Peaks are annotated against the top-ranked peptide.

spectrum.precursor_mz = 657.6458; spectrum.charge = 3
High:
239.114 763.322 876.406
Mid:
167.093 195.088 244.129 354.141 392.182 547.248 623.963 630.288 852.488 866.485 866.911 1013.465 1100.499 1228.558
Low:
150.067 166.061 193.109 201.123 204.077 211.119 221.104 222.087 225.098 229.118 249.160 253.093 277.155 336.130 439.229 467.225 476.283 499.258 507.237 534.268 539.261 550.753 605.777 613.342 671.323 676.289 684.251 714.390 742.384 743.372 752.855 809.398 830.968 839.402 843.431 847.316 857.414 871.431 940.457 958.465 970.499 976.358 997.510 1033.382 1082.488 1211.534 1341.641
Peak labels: 547.248 = y4, 676.289 = y5, 763.322 = y6, 876.406 = y7, 1013.465 = y8, 507.237 = y8++, 1100.499 = y9, 550.753 = y9++, 1228.558 = y10, 1341.641 = y11, 671.323 = y11++, 752.855 = y12++, 809.398 = y13++, 866.911 = y14++, 623.963 = y15+++, 239.114 = b2, 354.141 = b3, 467.225 = b4, 630.288 = b5, 743.372 = b6, 871.431 = b7, 958.465 = b8, 1082.488 = y9-H2O, 1211.534 = y10-NH3, 605.777 = y10-H2O++, 221.104 = b2-H2O, 336.130 = b3-H2O, 940.457 = b8-H2O, 539.261 = b9-H2O++, 839.402 = b14-NH3++, 211.119 = a2, 439.229 = a4, 843.431 = a7, 201.123 = int. IS, 225.098 = int. SH, 229.118 = int. DL, 249.160 = int. LY-CO, 253.093 = int. HD, 277.155 = int. LY, 392.182 = int. DLY
Top hit: THDLYIQSHISENREE (99%)
Mods: none
Cleavages seen: 12 of 15
Organism: Mus musculus

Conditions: Prep note: protease digestion skipped. Instrument for these spectra: Q Exactive.